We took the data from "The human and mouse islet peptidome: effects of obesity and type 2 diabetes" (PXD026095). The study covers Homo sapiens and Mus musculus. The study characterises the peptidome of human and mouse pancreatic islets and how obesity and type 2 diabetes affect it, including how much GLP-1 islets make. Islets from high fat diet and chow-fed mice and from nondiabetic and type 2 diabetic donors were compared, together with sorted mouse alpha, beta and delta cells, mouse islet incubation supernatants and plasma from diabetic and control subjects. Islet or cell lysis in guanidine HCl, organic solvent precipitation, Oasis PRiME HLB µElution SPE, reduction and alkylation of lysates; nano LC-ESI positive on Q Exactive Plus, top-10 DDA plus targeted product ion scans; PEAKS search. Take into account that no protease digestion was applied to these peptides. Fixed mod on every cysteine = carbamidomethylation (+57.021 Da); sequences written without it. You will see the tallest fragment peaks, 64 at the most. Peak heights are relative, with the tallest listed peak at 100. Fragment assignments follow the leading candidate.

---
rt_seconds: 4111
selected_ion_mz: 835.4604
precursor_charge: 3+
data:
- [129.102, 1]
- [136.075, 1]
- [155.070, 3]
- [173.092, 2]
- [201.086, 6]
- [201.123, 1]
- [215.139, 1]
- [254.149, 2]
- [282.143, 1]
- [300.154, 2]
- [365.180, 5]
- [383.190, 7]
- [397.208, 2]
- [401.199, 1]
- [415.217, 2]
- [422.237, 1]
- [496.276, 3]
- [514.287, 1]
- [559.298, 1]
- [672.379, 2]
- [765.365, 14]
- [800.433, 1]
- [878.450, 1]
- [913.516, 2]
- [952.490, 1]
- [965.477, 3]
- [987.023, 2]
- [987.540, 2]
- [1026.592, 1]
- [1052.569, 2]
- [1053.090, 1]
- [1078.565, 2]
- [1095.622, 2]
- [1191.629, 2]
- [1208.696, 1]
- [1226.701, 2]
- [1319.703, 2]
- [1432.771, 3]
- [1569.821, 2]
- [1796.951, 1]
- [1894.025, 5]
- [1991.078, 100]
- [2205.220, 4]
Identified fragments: 765.365 (y6) | 383.190 (y6++) | 878.450 (y7 +I) | 965.477 (y8 +S) | 1078.565 (y9 +L) | 1191.629 (y10 +I) | 1319.703 (y11 +Q) | 1432.771 (y12 +L) | 1796.951 (y15 +NLH) | 1894.025 (y16 +P) | 1991.078 (y17 +P) | 1052.569 (y18++ +L) | 2205.220 (y19 +T) | 201.086 (b2 +EA) | 300.154 (b3 +V) | 401.199 (b4 +T) | 514.287 (b5 +L) | 987.023 (y17-H2O++) | 987.540 (y17-NH3++) | 282.143 (b3-H2O) | 496.276 (b5-H2O) | 173.092 (a2) | 201.123 (internal-VT) | 215.139 (internal-TL) | 422.237 (internal-LPPN) | 559.298 (internal-PPNLH) | 672.379 (internal-PPNLHL) | 136.075 (imm Y)
Sequences that fit:
1. EAVTLPPNLHLQILSIPGWRYS - near certain
PTMs: none; Calculated mass: 2503.3587 Da; Mass error: +0.3 ppm; From protein: Epididymis-specific alpha-mannosidase (MAN2B2, Q9Y2E5); Position in protein: 867-888; Residues the ladder does not order: E1-A2, N8-H10, P17-S22